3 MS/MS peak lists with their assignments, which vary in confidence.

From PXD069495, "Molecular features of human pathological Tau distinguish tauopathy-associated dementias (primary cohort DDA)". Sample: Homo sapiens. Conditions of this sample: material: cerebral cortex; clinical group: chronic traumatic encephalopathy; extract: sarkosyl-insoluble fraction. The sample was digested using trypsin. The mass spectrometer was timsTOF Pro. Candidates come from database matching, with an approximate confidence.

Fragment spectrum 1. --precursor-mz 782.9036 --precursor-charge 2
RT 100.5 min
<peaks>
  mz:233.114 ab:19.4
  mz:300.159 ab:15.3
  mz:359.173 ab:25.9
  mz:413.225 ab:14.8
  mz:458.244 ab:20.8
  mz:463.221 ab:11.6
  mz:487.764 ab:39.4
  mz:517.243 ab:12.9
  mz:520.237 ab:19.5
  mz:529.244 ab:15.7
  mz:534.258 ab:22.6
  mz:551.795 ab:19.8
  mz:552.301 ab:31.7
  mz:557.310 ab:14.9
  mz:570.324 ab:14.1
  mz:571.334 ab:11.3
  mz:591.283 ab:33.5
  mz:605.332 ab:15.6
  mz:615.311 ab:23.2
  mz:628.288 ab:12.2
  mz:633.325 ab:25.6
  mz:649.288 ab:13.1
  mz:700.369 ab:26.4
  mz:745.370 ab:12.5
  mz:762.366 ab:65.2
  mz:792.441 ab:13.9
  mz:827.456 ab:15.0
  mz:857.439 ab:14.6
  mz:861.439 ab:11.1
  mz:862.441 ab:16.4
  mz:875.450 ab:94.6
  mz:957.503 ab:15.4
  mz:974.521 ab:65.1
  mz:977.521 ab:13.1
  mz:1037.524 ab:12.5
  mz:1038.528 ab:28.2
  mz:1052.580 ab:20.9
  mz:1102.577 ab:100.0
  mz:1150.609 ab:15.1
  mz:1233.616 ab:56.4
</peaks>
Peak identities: y2 +VD at 233.114, y4 +MV at 463.221, y5 +Q at 591.283, b5 at 534.258, b6 +V at 633.325, b7 +E at 762.366, b8 +L at 875.450, b9 +V at 974.521, b10 +Q at 1102.577, b11 +M at 1233.616, b6-H2O at 615.311, b8-H2O at 857.439, a6 at 605.332, int(VQM) at 359.173, int(VQMV) at 458.244
Plausible peptides: {"LGFSEVELVQMVVD": "99%"}

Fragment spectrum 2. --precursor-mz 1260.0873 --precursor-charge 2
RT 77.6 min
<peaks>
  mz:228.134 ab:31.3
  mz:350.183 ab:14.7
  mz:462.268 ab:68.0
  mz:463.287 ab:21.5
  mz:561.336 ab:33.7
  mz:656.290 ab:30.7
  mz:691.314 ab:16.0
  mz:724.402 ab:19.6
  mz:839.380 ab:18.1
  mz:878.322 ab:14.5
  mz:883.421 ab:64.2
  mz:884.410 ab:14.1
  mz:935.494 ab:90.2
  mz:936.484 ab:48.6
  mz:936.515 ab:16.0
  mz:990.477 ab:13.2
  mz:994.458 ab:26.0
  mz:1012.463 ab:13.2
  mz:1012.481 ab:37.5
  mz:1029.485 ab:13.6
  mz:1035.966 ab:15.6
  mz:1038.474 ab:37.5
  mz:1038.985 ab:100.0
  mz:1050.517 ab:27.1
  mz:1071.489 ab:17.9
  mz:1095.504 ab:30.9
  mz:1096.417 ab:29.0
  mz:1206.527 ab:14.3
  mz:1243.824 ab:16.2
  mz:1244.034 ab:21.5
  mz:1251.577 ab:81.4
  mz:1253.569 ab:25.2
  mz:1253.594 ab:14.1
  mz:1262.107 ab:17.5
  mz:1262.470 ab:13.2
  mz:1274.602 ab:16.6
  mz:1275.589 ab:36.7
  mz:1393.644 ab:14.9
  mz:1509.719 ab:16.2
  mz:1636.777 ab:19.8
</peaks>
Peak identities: y4 at 462.268, y5 +V at 561.336, y6 +Y at 724.402, y8 +PN at 935.494, y9 +D at 1050.517, y12 +DDL at 1393.644, y19^2 at 1038.474, y20^2 +N at 1095.504, b6 at 656.290, b8 +N[Deamidated]L at 884.410, b9 +Q at 1012.463, y19-H2O^2 at 1029.485, b9-H2O at 994.458, precursor-NH3^2 at 1251.577, int(LN) at 228.134
Plausible peptides: {"TDLNPDN[Deamidated]LQGGDDLDPNYVLSSR": "55%", "TDLNPDNLQ[Deamidated]GGDDLDPNYVLSSR": "40%"}

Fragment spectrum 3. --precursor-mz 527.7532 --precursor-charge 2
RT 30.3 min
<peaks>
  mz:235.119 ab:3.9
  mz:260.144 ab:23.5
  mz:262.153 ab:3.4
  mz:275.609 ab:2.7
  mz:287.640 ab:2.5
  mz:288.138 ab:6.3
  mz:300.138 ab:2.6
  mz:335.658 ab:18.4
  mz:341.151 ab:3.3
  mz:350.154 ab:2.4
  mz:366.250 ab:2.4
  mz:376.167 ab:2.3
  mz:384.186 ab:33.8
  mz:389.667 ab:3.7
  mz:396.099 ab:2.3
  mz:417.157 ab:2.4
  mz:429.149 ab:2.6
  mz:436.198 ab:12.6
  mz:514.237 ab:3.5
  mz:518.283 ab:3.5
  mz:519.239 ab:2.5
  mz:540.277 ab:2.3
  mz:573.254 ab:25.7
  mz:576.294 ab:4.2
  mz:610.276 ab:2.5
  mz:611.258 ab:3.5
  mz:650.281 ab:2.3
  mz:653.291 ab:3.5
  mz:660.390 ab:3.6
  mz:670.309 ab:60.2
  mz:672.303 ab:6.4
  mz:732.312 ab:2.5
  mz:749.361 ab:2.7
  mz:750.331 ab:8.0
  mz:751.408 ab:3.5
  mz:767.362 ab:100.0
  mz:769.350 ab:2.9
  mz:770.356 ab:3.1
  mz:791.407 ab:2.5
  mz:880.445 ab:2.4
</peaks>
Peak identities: y2 +SR at 262.153, y3 +C[Propionamide] at 436.198, y4 +H at 573.254, y5 +P at 670.309, y5^2 at 335.658, y6 +P at 767.362, y6^2 at 384.186, y7 +L at 880.445, b2 +C[Propionamide]L at 288.138, y5-NH3 at 653.291, y6-H2O at 749.361, y6-NH3 at 750.331, a2 at 260.144, precursor-NH3^2 at 519.239, int(PH) at 235.119
Plausible peptides: {"C[Propionamide]LPPHC[Propionamide]SR": "99%"}